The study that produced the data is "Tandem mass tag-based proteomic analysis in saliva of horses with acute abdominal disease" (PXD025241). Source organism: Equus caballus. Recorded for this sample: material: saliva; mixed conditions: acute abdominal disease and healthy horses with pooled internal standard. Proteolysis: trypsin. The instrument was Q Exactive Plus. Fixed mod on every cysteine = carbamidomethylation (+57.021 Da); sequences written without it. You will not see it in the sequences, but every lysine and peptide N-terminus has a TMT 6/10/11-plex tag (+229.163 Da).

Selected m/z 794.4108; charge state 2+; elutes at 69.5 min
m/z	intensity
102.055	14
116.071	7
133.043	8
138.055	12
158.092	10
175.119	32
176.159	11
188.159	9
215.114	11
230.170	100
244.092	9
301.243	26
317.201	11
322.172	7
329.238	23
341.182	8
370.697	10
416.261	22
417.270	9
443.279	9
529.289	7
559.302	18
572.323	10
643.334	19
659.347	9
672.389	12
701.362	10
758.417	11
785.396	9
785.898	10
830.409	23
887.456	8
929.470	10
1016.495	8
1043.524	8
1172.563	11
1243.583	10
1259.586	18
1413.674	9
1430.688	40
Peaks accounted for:
230.170 → intact tag
175.119 → y1+
301.243 → a1+
830.409 → b5+
329.238 → b1+
416.261 → y4+
1259.586 → y12+
102.055 → imm(E)
758.417 → y8+
215.114 → y2-NH3+
1172.563 → b9+
785.898 → prec-NH3++
158.092 → y1-NH3+
572.323 → b3+
929.470 → b6+
701.362 → b4+
659.347 → y7+
244.092 → internal NE
443.279 → b2+
1043.524 → b8+
887.456 → y9+
1016.495 → y10+
Best match: VNEEEVGGEALGR 99%
Modifications: only the fixed ones | Chemical formula: C63[13C]4H111N18[15N]O25 | Calculated mass: 1586.8103 Da | Protein match: Hemoglobin subunit beta (HBB, P02062) | Protein positions: 18-30 | Organism: Equus caballus | Stretches of unproven order: A10-G12